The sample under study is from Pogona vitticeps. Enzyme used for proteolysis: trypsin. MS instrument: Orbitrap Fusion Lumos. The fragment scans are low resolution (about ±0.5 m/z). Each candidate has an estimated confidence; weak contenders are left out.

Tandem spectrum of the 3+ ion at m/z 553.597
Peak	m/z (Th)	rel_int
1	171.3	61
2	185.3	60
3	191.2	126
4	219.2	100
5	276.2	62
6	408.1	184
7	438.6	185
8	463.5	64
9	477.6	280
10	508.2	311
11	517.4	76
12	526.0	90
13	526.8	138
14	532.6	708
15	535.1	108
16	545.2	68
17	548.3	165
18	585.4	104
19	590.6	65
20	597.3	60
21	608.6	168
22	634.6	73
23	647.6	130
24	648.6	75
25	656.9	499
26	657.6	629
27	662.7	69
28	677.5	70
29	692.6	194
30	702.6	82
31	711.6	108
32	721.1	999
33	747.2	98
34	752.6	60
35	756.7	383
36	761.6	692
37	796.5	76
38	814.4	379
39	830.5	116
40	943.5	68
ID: M(+15.99)AGAPFDFESMKRR (confidence 99%)
Organism: Pogona vitticeps
Annotated peaks: {"677.5": "y5", "477.6": "y7^2+", "608.6": "y9^2+", "656.9": "y10^2+", "438.6": "y10^3+", "692.6": "y11^2+", "721.1": "y12^2+", "756.7": "y13^2+", "219.2": "b2", "276.2": "b3", "191.2": "a2", "535.1": "y8^2+ or b10^2+"}